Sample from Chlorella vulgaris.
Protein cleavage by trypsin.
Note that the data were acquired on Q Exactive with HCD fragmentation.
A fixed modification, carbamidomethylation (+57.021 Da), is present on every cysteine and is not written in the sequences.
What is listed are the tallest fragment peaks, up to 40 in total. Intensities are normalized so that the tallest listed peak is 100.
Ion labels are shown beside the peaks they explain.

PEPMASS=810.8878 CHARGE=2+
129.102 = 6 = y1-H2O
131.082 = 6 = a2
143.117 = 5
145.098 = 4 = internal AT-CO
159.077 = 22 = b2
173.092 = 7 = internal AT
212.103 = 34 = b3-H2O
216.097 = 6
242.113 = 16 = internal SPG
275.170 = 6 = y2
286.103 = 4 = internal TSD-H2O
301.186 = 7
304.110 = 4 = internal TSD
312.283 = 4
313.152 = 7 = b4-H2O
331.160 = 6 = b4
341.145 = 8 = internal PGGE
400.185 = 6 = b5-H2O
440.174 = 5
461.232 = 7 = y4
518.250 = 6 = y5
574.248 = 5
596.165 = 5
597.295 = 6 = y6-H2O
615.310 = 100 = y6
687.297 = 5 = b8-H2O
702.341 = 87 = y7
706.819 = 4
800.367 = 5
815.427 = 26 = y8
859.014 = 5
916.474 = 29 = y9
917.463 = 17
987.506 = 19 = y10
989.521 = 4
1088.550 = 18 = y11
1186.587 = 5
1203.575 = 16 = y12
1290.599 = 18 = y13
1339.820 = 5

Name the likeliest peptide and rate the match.
- ASATSDTATISPGGEQK	very strong

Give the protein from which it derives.
argininosuccinate lyase (D9Q98_010468, A0A9D4TS90), residues 3 to 19.